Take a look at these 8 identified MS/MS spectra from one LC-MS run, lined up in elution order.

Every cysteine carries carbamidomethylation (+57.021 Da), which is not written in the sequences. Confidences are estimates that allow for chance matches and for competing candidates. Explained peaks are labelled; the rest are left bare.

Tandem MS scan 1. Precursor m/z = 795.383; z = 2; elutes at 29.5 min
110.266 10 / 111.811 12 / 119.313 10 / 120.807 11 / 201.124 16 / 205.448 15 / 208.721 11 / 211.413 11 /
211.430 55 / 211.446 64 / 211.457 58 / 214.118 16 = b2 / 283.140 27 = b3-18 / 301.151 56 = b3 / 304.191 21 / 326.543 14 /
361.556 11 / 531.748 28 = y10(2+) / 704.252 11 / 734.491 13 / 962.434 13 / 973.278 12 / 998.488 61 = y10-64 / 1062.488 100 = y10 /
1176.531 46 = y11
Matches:
1. VNSINPGM[Oxidation]VETEGAR (90%)
PTMs: oxidation on M8; Bond coverage: 4 of 14; Species: Synechocystis sp.; Order taken from the database: V1-N2, P6-R15

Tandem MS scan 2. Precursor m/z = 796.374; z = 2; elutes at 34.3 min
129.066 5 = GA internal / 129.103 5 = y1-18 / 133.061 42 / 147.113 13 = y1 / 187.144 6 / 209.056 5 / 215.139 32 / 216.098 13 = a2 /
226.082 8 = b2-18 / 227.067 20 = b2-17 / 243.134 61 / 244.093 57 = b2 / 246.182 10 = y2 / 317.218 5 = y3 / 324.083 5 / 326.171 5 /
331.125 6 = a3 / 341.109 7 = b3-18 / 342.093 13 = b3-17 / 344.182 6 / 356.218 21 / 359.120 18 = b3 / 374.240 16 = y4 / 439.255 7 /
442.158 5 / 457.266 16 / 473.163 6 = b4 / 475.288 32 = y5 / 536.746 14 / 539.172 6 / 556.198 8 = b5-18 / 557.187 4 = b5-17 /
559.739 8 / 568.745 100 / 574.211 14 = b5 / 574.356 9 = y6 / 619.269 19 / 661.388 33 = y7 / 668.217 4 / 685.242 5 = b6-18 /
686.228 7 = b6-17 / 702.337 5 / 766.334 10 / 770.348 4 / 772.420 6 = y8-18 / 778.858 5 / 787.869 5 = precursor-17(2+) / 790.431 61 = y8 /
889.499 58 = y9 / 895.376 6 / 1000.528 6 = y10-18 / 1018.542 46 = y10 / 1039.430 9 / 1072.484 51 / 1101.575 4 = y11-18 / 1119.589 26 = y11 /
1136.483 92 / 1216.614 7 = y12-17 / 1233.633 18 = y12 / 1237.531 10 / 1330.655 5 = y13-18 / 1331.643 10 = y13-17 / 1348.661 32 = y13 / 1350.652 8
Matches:
1. DQDNTEVESVTGAVK (99%)
PTMs: none; Bond coverage: 13 of 14; Species: Synechocystis sp.; Order taken from the database: D1-Q2

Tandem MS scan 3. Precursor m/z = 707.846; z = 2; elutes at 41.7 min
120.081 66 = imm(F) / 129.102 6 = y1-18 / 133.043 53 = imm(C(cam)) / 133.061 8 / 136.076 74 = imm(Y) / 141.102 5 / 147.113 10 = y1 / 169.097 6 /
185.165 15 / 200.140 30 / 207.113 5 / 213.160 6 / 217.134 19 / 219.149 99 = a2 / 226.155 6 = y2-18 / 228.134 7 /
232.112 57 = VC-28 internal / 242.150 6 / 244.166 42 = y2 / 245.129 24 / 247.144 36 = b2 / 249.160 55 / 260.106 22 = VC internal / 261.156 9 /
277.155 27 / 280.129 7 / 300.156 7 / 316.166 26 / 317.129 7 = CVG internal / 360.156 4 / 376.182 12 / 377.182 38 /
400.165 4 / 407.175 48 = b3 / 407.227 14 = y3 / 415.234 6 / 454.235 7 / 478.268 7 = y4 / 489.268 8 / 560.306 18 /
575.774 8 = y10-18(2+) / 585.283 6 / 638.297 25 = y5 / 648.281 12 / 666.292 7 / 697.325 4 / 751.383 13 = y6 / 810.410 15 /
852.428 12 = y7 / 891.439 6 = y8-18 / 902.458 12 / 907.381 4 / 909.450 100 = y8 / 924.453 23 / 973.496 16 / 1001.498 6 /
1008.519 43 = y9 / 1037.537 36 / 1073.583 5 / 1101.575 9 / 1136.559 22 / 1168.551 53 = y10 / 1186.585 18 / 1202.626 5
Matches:
1. FVCVGTICAYPK (99%)
PTMs: only the fixed ones; Bond coverage: 10 of 11; Species: Synechocystis sp.; Order taken from the database: F1-V2

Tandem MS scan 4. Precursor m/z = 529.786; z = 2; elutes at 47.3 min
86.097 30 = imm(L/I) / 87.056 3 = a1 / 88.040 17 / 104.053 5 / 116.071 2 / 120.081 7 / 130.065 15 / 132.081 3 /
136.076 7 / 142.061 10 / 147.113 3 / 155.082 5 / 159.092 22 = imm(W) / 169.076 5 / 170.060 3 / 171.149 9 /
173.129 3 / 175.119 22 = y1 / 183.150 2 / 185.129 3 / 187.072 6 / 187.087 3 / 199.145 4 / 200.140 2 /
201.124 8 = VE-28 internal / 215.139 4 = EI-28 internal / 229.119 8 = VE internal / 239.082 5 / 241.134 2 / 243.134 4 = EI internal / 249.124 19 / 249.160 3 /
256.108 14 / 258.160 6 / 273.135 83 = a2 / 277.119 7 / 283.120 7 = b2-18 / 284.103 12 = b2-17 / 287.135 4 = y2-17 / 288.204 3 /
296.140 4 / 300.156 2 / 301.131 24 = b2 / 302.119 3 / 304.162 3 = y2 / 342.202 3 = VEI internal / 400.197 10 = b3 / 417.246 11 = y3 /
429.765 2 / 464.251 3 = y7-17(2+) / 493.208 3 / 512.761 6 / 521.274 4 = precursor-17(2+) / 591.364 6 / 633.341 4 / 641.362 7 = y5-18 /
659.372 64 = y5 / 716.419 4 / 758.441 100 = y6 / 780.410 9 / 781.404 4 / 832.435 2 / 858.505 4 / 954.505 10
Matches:
1. NWVEIIER (95%)
PTMs: none; Bond coverage: 5 of 7; Order taken from the database: N1-W2, E4-I5

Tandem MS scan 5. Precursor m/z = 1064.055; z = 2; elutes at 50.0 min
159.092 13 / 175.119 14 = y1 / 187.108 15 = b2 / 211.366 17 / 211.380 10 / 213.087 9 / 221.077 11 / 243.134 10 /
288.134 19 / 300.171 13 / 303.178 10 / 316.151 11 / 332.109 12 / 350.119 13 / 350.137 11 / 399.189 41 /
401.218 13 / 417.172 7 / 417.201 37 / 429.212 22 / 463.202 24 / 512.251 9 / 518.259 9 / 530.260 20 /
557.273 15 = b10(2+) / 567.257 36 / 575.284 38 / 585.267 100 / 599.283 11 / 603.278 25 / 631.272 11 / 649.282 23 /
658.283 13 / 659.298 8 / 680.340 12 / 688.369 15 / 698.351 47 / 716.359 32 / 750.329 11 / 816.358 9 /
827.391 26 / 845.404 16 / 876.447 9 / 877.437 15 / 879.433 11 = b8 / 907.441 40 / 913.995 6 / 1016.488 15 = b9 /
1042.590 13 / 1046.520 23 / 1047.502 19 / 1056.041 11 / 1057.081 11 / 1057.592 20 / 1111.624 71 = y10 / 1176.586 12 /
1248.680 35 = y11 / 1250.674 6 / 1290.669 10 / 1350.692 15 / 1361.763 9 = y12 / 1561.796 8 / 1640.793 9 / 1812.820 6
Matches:
1. VSDLYGMIHPNALNNLTVR (90%)
PTMs: none; Bond coverage: 6 of 18; Species: Synechocystis sp.; Order taken from the database: V1-S2, D3-M7, N11-V18

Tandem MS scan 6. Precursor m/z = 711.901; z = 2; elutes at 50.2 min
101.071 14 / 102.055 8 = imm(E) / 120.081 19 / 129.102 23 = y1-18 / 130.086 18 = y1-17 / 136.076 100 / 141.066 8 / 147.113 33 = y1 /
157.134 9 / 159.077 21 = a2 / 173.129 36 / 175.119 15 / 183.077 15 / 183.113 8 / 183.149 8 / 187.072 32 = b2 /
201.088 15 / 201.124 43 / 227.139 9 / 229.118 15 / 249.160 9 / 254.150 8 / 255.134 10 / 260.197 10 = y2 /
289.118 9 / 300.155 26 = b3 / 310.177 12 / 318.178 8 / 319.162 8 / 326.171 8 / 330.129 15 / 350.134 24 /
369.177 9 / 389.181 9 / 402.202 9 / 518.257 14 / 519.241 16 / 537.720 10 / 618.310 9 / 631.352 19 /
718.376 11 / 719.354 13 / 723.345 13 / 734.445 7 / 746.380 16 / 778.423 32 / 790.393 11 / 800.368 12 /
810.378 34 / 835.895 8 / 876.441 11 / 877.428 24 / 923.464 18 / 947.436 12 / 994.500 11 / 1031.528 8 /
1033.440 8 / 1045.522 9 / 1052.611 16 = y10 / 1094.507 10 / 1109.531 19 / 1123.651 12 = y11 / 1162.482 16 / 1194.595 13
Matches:
1. DALASEAIHALALK (90%)
PTMs: none; Bond coverage: 5 of 13; Species: Synechocystis sp.; Order taken from the database: D1-A2, S5-A12

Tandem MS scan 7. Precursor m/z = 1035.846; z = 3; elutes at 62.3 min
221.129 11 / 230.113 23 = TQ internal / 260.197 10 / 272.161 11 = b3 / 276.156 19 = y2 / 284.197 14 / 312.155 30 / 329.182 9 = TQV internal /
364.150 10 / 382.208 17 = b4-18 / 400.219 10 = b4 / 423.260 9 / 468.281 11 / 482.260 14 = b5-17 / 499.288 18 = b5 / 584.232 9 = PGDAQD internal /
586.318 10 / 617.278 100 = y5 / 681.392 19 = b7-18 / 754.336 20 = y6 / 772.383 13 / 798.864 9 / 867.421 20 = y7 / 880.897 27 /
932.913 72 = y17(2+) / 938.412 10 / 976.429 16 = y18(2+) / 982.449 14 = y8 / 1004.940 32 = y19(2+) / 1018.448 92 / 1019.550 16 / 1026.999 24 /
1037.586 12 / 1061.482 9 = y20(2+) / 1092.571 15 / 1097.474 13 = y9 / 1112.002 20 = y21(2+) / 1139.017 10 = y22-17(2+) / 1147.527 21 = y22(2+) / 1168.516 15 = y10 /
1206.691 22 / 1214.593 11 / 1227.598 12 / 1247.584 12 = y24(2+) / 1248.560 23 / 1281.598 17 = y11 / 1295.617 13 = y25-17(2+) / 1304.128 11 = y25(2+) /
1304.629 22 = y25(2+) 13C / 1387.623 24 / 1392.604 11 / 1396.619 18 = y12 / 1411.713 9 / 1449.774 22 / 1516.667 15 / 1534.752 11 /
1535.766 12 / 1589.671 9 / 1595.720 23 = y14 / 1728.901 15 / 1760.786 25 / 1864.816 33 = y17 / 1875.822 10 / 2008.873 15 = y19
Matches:
1. GLTQVLSLATLGSPGDAQDLADDLHPEDEK (99%)
PTMs: none; Bond coverage: 20 of 29; Species: Synechocystis sp.; Order taken from the database: G1-T3, S7-L8, P14-D16, A17-Q18, P26-D28, E29-K30

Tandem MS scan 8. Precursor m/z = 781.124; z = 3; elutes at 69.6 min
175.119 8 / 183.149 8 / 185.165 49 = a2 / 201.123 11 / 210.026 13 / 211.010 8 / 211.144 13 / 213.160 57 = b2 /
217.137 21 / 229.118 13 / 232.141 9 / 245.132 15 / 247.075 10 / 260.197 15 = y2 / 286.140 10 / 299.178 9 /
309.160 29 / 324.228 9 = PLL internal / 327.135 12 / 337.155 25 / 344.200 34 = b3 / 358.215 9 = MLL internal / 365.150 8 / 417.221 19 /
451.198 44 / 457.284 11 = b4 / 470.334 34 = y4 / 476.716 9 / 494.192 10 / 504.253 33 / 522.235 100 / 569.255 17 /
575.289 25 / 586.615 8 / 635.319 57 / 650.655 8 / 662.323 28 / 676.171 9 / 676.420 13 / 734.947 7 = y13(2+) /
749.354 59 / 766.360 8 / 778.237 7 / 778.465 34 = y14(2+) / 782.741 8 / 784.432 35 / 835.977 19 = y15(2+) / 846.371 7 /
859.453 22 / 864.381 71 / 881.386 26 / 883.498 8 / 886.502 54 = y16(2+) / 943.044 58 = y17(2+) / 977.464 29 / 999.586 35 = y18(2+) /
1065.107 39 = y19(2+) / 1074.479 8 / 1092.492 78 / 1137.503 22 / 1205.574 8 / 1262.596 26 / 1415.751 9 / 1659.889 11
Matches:
1. LVMLLTDSPSIRDVIAFPLLK (90%)
PTMs: none; Bond coverage: 9 of 20; Species: Synechocystis sp.; Order taken from the database: L1-V2, P9-F17, P18-L19, L20-K21

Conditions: The specimen is from Synechocystis sp. PCC 6803 substr. GT-I. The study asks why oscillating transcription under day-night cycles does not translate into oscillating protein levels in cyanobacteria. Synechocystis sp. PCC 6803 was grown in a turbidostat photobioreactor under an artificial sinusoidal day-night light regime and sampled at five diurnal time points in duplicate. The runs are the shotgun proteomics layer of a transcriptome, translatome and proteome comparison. Sample details: strain: PCC 6803 substrain GT-I; material: cells; medium: BG-11; setting: turbidostat photobioreactor, artificial day-night light regime, 7% CO2. Cleavage enzyme: trypsin. The instrument in this experiment was Q Exactive HF; ions were fragmented by HCD.